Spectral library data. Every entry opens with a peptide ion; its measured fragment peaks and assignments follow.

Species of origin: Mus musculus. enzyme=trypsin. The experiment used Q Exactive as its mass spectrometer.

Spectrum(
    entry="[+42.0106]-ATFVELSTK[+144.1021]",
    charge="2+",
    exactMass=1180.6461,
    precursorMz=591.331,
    peaks=[
    (1043.965, 4),
    (948.562, 6),
    (864.411, 5),
    (820.490, 30, "y6"),
    (813.431, 5),
    (721.422, 49, "y5"),
    (719.352, 8),
    (717.346, 11),
    (708.327, 8),
    (703.413, 14, "y5-H2O"),
    (674.711, 4),
    (495.287, 4),
    (485.262, 7),
    (479.295, 62, "y3"),
    (478.283, 4),
    (461.239, 24, "b4"),
    (445.205, 5),
    (443.274, 8),
    (428.299, 5),
    (400.449, 4),
    (400.003, 4),
    (392.263, 31, "y2"),
    (387.801, 4),
    (374.253, 6, "y2-H2O"),
    (362.170, 46, "b3"),
    (348.236, 13),
    (348.192, 7, "internal TFV"),
    (344.160, 53, "b3-H2O"),
    (338.208, 4),
    (334.175, 10, "a3"),
    (316.165, 21),
    (291.214, 48, "y1"),
    (249.123, 8, "internal TF"),
    (243.133, 10, "internal EL"),
    (230.670, 4),
    (229.118, 10, "internal VE"),
    (228.182, 5),
    (221.128, 22, "internal TF-CO"),
    (219.149, 15),
    (216.097, 5),
    (215.138, 9, "internal EL-CO"),
    (215.103, 28, "b2"),
    (203.065, 3),
    (201.124, 6, "internal LS"),
    (197.128, 7),
    (197.091, 20, "b2-H2O"),
    (175.478, 3),
    (175.118, 8),
    (159.092, 5),
    (145.114, 5),
    (145.109, 13, "intact tag"),
    (136.075, 14),
    (135.748, 3),
    (122.440, 3),
    (122.065, 2),
    (120.081, 100, "F immonium"),
    (112.916, 2),
    (110.071, 6),
    (102.055, 5, "E immonium"),
    (101.071, 6)
]
)
Probability: 0.99

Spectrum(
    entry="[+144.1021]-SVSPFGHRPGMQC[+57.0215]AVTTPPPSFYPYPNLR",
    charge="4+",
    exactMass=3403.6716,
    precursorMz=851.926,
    peaks=[
    (1447.738, 12, "y12"),
    (1421.660, 3),
    (1350.683, 20, "y11"),
    (1310.621, 4),
    (1253.631, 40, "y10"),
    (1239.553, 3),
    (1236.612, 4, "y10-NH3"),
    (1235.623, 3, "y10-H2O"),
    (1211.559, 6),
    (1156.578, 15, "y9"),
    (1140.514, 4),
    (1069.547, 11, "y8"),
    (1012.545, 9, "b8"),
    (970.484, 4),
    (961.468, 6),
    (948.962, 3),
    (922.479, 24, "y7"),
    (919.950, 12, "b16-H2O++"),
    (906.948, 4),
    (905.456, 3, "y7-NH3"),
    (878.430, 13, "b15++"),
    (864.434, 5),
    (856.446, 5, "b7"),
    (835.395, 6),
    (828.897, 31, "b14++"),
    (814.899, 18),
    (801.922, 4),
    (793.379, 19, "b13++"),
    (784.868, 4, "b13-NH3++"),
    (783.392, 6),
    (779.380, 16, "b21+++"),
    (759.415, 100, "y6"),
    (747.873, 28),
    (742.388, 8, "y6-NH3"),
    (724.372, 6, "y12++"),
    (719.385, 5, "b6"),
    (713.364, 20, "b12++"),
    (699.368, 5),
    (675.846, 27, "y11++"),
    (662.363, 15, "b5"),
    (649.335, 9, "b11++"),
    (645.337, 4, "y5-NH3"),
    (635.331, 5),
    (627.318, 4, "y10++"),
    (592.277, 7, "internal PPSFY"),
    (564.282, 9),
    (552.933, 4, "b14+++"),
    (529.254, 10, "b13+++"),
    (522.597, 7),
    (519.923, 13),
    (506.776, 8, "b8++"),
    (499.299, 34, "y4"),
    (498.918, 19),
    (498.271, 5),
    (495.222, 4, "internal PSFY"),
    (482.272, 22, "y4-NH3"),
    (475.911, 7, "b12+++"),
    (467.225, 5),
    (466.579, 5),
    (465.246, 4),
    (439.266, 5),
    (429.213, 8, "internal PPSF"),
    (423.235, 5),
    (418.242, 28, "b3"),
    (414.179, 4, "internal PGMQ"),
    (411.201, 4),
    (401.219, 6),
    (400.231, 23, "b3-H2O"),
    (390.246, 7, "a3"),
    (385.219, 5, "y3-NH3"),
    (383.208, 4),
    (380.212, 4, "y6++"),
    (379.197, 7, "internal PPPS"),
    (361.186, 9),
    (332.160, 9, "internal SPF"),
    (331.210, 14, "b2"),
    (325.187, 8, "internal PNL"),
    (314.150, 9, "internal SPF-H2O"),
    (303.215, 8, "a2"),
    (288.203, 3, "y2"),
    (282.145, 13, "internal PPS"),
    (264.134, 9, "internal PPS-H2O"),
    (261.123, 8, "internal YP"),
    (233.128, 14, "internal YP-CO"),
    (232.141, 24, "b1"),
    (212.103, 12, "internal PN"),
    (204.146, 6, "a1"),
    (204.088, 7),
    (195.113, 11, "internal PP"),
    (185.092, 16, "internal SP"),
    (175.119, 16, "y1"),
    (167.118, 8, "internal PP-CO"),
    (167.081, 7, "internal SP-H2O"),
    (157.097, 5, "internal SP-CO"),
    (145.109, 9, "intact tag"),
    (138.055, 4),
    (136.076, 16, "Y immonium"),
    (133.043, 5, "C(cam) immonium"),
    (126.055, 11),
    (120.081, 10, "F immonium")
]
)
Probability: 0.99

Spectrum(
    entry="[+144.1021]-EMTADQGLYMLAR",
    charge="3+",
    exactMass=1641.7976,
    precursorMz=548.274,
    peaks=[
    (990.468, 4, "b8"),
    (952.403, 3),
    (951.501, 3, "y8"),
    (934.485, 3, "y8-NH3"),
    (919.548, 7),
    (912.492, 8),
    (877.385, 42, "b7"),
    (860.361, 7, "b7-NH3"),
    (859.372, 6, "b7-H2O"),
    (845.446, 3),
    (841.454, 14),
    (833.393, 3),
    (823.448, 29, "y7"),
    (822.496, 4),
    (820.364, 10, "b6"),
    (775.446, 4),
    (770.416, 12),
    (766.428, 11, "y6"),
    (757.402, 9),
    (714.321, 5),
    (709.331, 12),
    (699.380, 4),
    (692.305, 49, "b5"),
    (691.306, 4),
    (689.340, 3),
    (681.369, 6),
    (674.294, 4, "b5-H2O"),
    (653.344, 100, "y5"),
    (614.409, 5),
    (613.410, 3),
    (594.303, 4),
    (577.314, 14),
    (577.277, 21, "b4"),
    (569.830, 3),
    (563.412, 8),
    (559.266, 11, "b4-H2O"),
    (533.250, 6),
    (531.295, 3),
    (530.308, 11),
    (525.782, 6),
    (517.309, 5),
    (506.240, 22, "b3"),
    (501.280, 10),
    (496.296, 8),
    (495.796, 7),
    (490.281, 52, "y4"),
    (488.230, 22, "b3-H2O"),
    (475.262, 4),
    (473.253, 4, "y4-NH3"),
    (462.215, 5),
    (460.276, 26),
    (439.195, 10),
    (430.242, 8),
    (421.748, 3),
    (411.750, 8),
    (408.196, 5, "internal LYM"),
    (405.193, 15, "b2"),
    (388.266, 4),
    (376.706, 10),
    (373.219, 3),
    (362.252, 3),
    (359.240, 26, "y3"),
    (346.656, 4),
    (342.214, 8, "y3-NH3"),
    (341.189, 5),
    (334.176, 4, "internal GLY"),
    (311.139, 4),
    (295.111, 13, "internal YM"),
    (291.215, 23),
    (285.156, 3),
    (283.144, 8),
    (282.210, 10),
    (280.137, 3),
    (277.154, 4, "internal LY"),
    (274.152, 12, "b1"),
    (271.177, 3),
    (267.116, 13, "internal YM-CO"),
    (258.193, 3),
    (249.160, 6, "internal LY-CO"),
    (246.156, 16, "y2"),
    (245.132, 4, "internal ML"),
    (244.619, 3),
    (244.093, 6, "internal DQ"),
    (229.129, 9, "y2-NH3"),
    (219.113, 9),
    (217.137, 5, "internal ML-CO"),
    (217.082, 5),
    (187.071, 5, "internal AD"),
    (175.119, 35, "y1"),
    (159.092, 7),
    (158.092, 8, "y1-NH3"),
    (145.108, 10, "intact tag"),
    (143.118, 4),
    (136.076, 61, "Y immonium"),
    (133.061, 4),
    (129.066, 3),
    (120.081, 18),
    (110.071, 6),
    (104.053, 3, "M immonium"),
    (101.071, 5, "Q immonium")
]
)
Probability: 0.99

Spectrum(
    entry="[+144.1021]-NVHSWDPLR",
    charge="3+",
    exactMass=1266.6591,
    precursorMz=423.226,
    peaks=[
    (773.395, 4, "y6"),
    (700.436, 15),
    (700.377, 10),
    (601.368, 8),
    (600.348, 7),
    (571.333, 6),
    (562.261, 4),
    (557.340, 4),
    (533.281, 4),
    (501.281, 11),
    (500.281, 9, "y4"),
    (497.759, 11),
    (495.280, 6, "b3"),
    (483.761, 5),
    (467.285, 12, "a3"),
    (465.759, 14),
    (461.320, 14),
    (451.764, 7),
    (451.263, 3),
    (444.113, 4),
    (433.735, 5),
    (433.239, 8),
    (433.208, 6, "b6-H2O++"),
    (432.256, 5),
    (428.261, 4),
    (404.298, 6),
    (401.239, 8),
    (397.719, 7),
    (393.123, 14),
    (392.629, 16),
    (392.261, 5),
    (385.255, 100, "y3"),
    (384.117, 5),
    (383.623, 4),
    (381.757, 4),
    (368.229, 15, "y3-NH3"),
    (367.245, 6, "y3-H2O"),
    (365.719, 10),
    (362.252, 6),
    (358.220, 31, "b2"),
    (351.214, 44),
    (348.236, 44),
    (345.226, 4),
    (330.225, 12, "a2"),
    (327.120, 4),
    (325.200, 4),
    (315.195, 4),
    (308.172, 45),
    (307.217, 4),
    (301.198, 5),
    (291.660, 6, "b4++"),
    (291.214, 61),
    (288.203, 14, "y2"),
    (285.086, 4),
    (280.177, 22),
    (277.662, 4),
    (274.119, 5),
    (271.176, 10, "y2-NH3"),
    (270.089, 4),
    (268.657, 3),
    (260.136, 7),
    (259.152, 33, "b1"),
    (258.193, 5),
    (255.145, 5),
    (252.077, 4),
    (248.143, 11, "b3++"),
    (246.123, 8),
    (234.146, 36),
    (231.157, 5, "a1"),
    (230.198, 4),
    (228.183, 5),
    (228.171, 4),
    (228.052, 11),
    (223.143, 5),
    (216.145, 9),
    (211.144, 6),
    (211.086, 4),
    (201.087, 4),
    (197.128, 8),
    (195.159, 4),
    (188.150, 4),
    (187.086, 7),
    (183.149, 8),
    (183.113, 7),
    (175.119, 72, "y1"),
    (163.119, 6),
    (159.092, 34, "W immonium"),
    (158.092, 14, "y1-NH3"),
    (154.048, 7),
    (145.114, 6),
    (145.108, 55, "intact tag"),
    (136.076, 62),
    (132.081, 8),
    (130.065, 17),
    (120.081, 18),
    (112.087, 4, "R-NH3 immonium"),
    (110.071, 62, "H immonium"),
    (104.053, 4),
    (102.055, 9),
    (101.071, 4)
]
)
Probability: 0.99

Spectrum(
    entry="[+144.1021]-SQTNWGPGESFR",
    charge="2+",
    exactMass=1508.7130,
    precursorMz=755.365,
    peaks=[
    (1365.610, 40),
    (1350.573, 37),
    (1348.616, 11),
    (1318.552, 14),
    (1278.586, 13, "y11"),
    (1263.550, 12),
    (1150.526, 22, "y10"),
    (1049.478, 24, "y9"),
    (1034.438, 22),
    (1032.429, 12),
    (935.437, 28, "y8"),
    (903.415, 10),
    (870.437, 12),
    (845.465, 13),
    (749.360, 41, "y7"),
    (747.335, 11),
    (732.332, 19, "y7-NH3"),
    (693.338, 13),
    (692.342, 11, "y6"),
    (679.387, 19),
    (675.308, 13, "y6-NH3"),
    (655.355, 12),
    (648.313, 13),
    (627.364, 31),
    (623.366, 21),
    (616.420, 11),
    (588.307, 11),
    (575.289, 22, "b4"),
    (505.300, 11),
    (486.304, 39),
    (484.359, 43),
    (461.245, 16, "b3"),
    (456.367, 18),
    (444.255, 10),
    (443.238, 16, "b3-H2O"),
    (431.244, 44),
    (430.243, 43),
    (419.275, 41),
    (414.282, 20),
    (409.218, 34, "y3"),
    (388.266, 11),
    (387.235, 27),
    (387.132, 14),
    (386.251, 17),
    (371.278, 43),
    (362.250, 10),
    (360.199, 13, "b2"),
    (357.264, 9),
    (352.197, 12),
    (350.217, 12),
    (348.237, 11),
    (341.569, 9),
    (332.203, 12, "a2"),
    (322.185, 14, "y2"),
    (312.184, 33),
    (296.124, 10),
    (291.215, 55),
    (274.187, 29),
    (274.152, 12),
    (273.118, 11),
    (272.172, 41),
    (263.177, 10),
    (260.135, 11),
    (259.151, 13),
    (258.192, 45),
    (255.144, 14),
    (254.874, 8),
    (242.980, 8),
    (232.141, 54, "b1"),
    (230.197, 12),
    (228.182, 16),
    (228.134, 12),
    (216.146, 10),
    (212.103, 8, "internal GPG"),
    (211.009, 12),
    (204.146, 18, "a1"),
    (202.129, 17),
    (183.112, 10),
    (175.119, 94, "y1"),
    (174.074, 8),
    (163.119, 10),
    (162.767, 8),
    (159.092, 8, "W immonium"),
    (158.092, 23, "y1-NH3"),
    (155.081, 14),
    (151.890, 7),
    (148.898, 8),
    (145.109, 100, "intact tag"),
    (144.571, 7),
    (143.109, 8),
    (138.054, 12),
    (136.075, 25),
    (133.043, 16),
    (129.065, 8),
    (120.080, 28, "F immonium"),
    (112.095, 7),
    (111.373, 7),
    (110.071, 43),
    (101.087, 8),
    (101.071, 12, "Q immonium")
]
)
Probability: 0.99